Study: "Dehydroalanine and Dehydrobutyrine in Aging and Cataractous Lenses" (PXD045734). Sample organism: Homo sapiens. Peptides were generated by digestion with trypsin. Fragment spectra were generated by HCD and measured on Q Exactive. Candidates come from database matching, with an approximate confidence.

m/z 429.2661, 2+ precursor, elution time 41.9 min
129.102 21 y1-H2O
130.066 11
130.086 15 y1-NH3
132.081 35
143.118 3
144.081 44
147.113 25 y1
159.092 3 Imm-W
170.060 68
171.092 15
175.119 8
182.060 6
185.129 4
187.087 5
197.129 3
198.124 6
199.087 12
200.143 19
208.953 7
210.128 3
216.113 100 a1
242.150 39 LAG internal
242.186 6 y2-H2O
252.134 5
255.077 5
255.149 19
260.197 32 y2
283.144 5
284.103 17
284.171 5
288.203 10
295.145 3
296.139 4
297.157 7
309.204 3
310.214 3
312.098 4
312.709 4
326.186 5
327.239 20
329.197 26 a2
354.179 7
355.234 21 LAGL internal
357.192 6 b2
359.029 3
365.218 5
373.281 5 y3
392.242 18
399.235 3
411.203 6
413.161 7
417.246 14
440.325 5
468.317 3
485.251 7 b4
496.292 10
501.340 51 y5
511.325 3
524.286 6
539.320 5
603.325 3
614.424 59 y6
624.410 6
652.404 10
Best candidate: [+57.0215]-WLAGLLK
Conf.: high
Modifications: carbamidomethylation on the N-terminus
Formula: C42H68N10O9
Precursor mass error: +0.7 ppm
Intensity explained: 46%
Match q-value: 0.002
Stretches of unproven order: A3-G4